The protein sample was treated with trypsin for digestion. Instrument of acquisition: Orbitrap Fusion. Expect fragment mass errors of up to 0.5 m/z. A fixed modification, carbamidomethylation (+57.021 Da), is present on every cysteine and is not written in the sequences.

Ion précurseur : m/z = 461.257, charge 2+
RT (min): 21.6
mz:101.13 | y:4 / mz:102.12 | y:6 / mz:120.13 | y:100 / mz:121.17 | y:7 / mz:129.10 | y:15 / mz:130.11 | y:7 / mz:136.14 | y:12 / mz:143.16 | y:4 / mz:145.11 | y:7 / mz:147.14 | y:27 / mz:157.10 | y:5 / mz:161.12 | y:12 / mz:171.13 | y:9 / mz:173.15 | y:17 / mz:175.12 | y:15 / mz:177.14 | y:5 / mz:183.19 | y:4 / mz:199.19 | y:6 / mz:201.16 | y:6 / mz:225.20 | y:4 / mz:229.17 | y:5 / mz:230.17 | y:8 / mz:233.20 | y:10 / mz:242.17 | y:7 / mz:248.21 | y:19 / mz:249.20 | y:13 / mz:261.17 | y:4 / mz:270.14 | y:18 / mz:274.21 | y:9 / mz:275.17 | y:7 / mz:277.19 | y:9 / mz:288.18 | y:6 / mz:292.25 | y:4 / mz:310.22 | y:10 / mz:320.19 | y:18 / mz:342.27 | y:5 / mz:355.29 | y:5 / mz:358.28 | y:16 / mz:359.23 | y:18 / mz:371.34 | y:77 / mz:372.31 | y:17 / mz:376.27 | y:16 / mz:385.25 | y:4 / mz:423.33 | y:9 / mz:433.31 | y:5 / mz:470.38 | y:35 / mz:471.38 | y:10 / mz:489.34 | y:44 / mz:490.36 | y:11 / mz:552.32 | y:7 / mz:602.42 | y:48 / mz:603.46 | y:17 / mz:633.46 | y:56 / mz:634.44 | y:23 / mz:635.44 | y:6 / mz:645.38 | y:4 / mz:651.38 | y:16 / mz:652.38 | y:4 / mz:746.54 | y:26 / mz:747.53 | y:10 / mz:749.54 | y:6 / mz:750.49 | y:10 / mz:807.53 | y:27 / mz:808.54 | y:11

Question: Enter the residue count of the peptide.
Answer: Number of residues: 8.

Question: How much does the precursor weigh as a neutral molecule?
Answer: That works out to 920.499 Da: (m/z − 1.00728) × 2.

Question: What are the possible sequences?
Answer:
1. DGFLIQTK (0.99)

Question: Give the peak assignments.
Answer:
- 120.13: F immonium
- 129.10: y1-H2O
- 145.11: a2
- 147.14: y1
- 173.15: b2
- 230.17: y2-H2O
- 248.21: y2
- 292.25: a3
- 320.19: b3
- 358.28: y3-H2O
- 359.23: y3-NH3
- 376.27: y3
- 433.31: b4
- 489.34: y4
- 490.36: y4 iso1
- 602.42: y5
- 603.46: y5 iso1
- 749.54: y6

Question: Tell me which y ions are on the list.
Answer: y1, y2, y3, y4, y5 and y6.

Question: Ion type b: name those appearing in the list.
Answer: b2, b3 and b4.

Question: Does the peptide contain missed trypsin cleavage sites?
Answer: Missed sites: 0.

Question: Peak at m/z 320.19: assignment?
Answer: Peak m/z 320.19 -> b3: the first 3 residues (DGF), charge 1+.